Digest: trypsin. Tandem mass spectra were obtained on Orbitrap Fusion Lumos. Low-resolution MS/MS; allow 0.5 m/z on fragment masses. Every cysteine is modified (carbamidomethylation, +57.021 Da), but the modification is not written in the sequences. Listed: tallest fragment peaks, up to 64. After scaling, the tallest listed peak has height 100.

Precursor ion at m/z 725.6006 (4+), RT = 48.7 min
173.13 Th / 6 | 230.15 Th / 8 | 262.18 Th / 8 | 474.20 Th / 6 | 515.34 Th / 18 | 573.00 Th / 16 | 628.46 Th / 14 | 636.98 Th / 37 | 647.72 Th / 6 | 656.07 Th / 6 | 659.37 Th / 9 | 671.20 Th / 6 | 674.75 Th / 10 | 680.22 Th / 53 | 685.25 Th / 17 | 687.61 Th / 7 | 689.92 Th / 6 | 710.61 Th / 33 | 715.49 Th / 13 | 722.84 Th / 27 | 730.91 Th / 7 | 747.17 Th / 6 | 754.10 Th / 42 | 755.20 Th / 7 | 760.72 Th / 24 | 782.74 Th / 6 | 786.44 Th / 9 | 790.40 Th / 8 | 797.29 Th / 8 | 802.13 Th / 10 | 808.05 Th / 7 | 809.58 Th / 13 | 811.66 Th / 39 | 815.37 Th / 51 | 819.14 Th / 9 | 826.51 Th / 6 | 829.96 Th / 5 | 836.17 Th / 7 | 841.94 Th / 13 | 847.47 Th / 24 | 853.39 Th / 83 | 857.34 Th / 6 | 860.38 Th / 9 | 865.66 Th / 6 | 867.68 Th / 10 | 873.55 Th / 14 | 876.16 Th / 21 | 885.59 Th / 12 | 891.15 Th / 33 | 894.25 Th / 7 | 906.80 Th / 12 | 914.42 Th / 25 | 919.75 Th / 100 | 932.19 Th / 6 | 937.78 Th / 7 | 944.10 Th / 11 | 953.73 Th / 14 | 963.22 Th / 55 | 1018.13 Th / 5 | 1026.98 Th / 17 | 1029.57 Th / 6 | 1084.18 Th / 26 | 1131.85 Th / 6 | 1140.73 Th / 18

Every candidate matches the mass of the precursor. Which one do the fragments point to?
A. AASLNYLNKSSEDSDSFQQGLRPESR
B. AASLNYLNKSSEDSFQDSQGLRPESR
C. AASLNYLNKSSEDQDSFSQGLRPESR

Option B: AASLNYLNKSSEDSFQDSQGLRPESR.

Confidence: 99%
Ion assignments: 230.15: b3+ | 262.18: y2+ | 515.34: y9++ | 573.00: y10++ | 636.98: y11++ | 685.25: y18+++ | 710.61: y12++ | 715.49: b7-H2O+ | 754.10: y13++ | 760.72: y20+++ | 811.66: y14++ | 815.37: y21+++ | 847.47: b8+ | 853.39: y22+++ | 876.16: y15++ | 891.15: y23+++ | 919.75: y16++ | 963.22: y17++ | 1018.13: y18-H2O++ | 1026.98: y18++ | 1029.57: y9+ | 1084.18: y19++ | 1140.73: y20++